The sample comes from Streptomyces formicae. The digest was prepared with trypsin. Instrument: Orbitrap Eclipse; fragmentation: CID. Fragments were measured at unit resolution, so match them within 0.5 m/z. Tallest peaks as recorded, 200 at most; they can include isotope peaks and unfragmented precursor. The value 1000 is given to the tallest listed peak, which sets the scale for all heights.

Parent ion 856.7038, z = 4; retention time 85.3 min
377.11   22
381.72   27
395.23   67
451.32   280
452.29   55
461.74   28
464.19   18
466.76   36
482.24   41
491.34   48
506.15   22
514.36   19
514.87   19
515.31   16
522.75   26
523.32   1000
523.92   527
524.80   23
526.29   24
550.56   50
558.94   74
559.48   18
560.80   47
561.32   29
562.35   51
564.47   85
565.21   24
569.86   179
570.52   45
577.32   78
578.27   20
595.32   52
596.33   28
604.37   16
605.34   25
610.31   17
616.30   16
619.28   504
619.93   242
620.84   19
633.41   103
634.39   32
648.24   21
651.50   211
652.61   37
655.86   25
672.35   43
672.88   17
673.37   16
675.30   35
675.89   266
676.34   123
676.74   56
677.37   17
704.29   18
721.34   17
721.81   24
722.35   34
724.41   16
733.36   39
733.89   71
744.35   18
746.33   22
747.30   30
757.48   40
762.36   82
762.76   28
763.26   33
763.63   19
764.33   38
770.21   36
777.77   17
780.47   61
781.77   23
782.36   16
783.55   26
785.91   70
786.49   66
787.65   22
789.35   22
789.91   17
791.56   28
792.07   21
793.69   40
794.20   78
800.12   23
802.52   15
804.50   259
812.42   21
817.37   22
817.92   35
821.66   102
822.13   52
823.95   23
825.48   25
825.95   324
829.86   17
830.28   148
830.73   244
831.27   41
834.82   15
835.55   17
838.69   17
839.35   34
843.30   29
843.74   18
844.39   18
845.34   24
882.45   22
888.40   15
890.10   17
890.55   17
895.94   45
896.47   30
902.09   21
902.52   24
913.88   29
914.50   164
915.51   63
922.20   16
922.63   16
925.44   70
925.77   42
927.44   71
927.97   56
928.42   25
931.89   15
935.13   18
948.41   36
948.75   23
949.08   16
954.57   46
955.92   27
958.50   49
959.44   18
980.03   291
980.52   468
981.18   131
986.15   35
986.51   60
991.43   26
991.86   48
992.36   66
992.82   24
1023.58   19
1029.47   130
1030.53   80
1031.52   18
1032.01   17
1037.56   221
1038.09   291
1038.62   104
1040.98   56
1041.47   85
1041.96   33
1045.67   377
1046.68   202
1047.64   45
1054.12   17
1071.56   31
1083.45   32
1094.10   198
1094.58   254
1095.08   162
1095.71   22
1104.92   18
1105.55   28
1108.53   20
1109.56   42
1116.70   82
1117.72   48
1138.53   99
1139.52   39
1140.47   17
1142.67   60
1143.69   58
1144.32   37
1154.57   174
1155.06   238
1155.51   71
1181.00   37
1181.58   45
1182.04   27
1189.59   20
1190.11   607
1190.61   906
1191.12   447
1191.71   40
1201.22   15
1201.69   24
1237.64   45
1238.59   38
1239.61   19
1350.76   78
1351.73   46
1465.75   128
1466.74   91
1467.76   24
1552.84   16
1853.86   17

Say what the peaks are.
451.32: y1 | 452.29: y1 isotope | 491.34: b2 | 523.32: y7^2+ | 562.35: b3 | 564.47: y2 | 569.86: b8^2+ | 619.28: b9^2+ | 633.41: b4 | 634.39: b4 isotope | 651.50: y3 | 652.61: y3 isotope | 675.89: b10^2+ | 762.36: b5 | 780.47: y4 | 948.75: y6 | 980.52: y17^2+ | 1037.56: y18^2+ | 1041.47: b18^2+ | 1045.67: y7 | 1046.68: y7 isotope | 1094.58: y19^2+ | 1116.70: y8 | 1117.72: y8 isotope | 1138.53: b8 | 1139.52: b8 isotope | 1155.06: b20^2+ | 1190.11: b21^2+ | 1237.64: b9 | 1238.59: b9 isotope | 1350.76: b10 | 1351.73: b10 isotope | 1465.75: b11 | 1466.74: b11 isotope

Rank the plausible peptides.
(+304.21)-SVAAEC(+57.02)TDVLDPAGYGAVQVAPPAESLK(+304.21) (near certain)

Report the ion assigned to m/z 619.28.
mz=619.28; ion=b9^2+; description=the first 9 residues (SVAAECTDV), charge 2+

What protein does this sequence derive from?
Alpha-amylase (KY5_2222, A0A291Q620), residues 60 to 87.

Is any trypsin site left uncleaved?
Missed sites: 0.

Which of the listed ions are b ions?
b2, b3, b4, b5, b8, b9, b10, b11, b18, b20 and b21.